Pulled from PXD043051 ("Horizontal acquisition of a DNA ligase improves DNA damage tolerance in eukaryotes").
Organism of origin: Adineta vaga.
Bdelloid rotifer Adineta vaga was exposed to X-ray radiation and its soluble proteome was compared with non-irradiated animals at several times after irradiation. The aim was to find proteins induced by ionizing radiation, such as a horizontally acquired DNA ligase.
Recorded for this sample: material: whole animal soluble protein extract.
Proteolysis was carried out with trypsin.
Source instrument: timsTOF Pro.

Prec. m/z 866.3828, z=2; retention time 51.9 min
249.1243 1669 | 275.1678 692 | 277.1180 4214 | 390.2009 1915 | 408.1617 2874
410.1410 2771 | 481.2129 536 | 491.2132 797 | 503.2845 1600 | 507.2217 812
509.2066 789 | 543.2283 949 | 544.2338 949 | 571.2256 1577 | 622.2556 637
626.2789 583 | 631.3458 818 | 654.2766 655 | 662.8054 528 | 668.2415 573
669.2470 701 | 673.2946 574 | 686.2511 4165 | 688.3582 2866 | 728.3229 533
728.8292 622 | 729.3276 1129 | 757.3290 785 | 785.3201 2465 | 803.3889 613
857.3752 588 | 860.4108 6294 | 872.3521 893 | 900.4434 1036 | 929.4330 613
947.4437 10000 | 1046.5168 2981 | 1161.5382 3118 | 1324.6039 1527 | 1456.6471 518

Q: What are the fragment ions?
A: 947.4437: y9; 860.4108: y8; 277.1180: b2; 686.2511: b5; 1161.5382: y11; 1046.5168: y10; 408.1617: b3; 688.3582: y6; 410.1410: int(MYD); 785.3201: b6; 390.2009: y3; 249.1243: a2; 503.2845: y4; 571.2256: b4; 1324.6039: y12; 543.2283: a4; 872.3521: b7; 631.3458: y5; 509.2066: int(MYDV); 757.3290: a6; 275.1678: y2; 728.8292: y13++ isotope; 803.3889: y7; 929.4330: y9-H2O; 857.3752: p-H2O++; 668.2415: b5-H2O; 728.3229: y13++; 662.8054: y12++

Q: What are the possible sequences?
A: FEMYDVSGDGQIDQK, probability 99%

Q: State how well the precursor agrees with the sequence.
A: The theoretical m/z is 866.3802, which gives an error of +3.0 ppm.

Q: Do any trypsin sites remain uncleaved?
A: Missed sites: 0.